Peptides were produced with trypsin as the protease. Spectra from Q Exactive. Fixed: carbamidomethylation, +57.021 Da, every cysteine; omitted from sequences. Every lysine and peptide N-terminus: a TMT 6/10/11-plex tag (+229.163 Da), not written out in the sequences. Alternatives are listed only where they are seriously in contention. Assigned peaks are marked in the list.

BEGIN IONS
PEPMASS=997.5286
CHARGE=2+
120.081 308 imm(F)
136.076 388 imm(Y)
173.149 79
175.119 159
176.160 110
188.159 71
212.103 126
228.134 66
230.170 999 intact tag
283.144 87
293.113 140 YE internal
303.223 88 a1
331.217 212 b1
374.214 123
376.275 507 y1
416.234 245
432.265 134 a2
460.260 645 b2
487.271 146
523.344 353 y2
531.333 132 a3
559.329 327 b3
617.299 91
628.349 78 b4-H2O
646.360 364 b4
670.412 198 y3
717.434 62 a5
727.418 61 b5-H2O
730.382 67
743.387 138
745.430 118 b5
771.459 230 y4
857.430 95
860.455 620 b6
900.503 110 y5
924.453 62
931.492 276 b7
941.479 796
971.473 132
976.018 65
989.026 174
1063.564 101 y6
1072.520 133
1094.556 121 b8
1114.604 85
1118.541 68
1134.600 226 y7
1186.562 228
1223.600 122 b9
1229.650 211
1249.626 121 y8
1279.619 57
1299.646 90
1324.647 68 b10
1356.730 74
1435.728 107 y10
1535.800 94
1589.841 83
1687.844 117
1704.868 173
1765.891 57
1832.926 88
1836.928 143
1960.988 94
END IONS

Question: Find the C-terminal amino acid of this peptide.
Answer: The residue is lysine (K).

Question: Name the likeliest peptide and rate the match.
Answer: TEVSVDAYETFFK (very strong)

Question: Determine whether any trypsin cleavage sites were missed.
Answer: No site was missed.

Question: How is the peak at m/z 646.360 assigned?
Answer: At m/z 646.360: b4, corresponding to the first 4 residues (TEVS), charge 1+.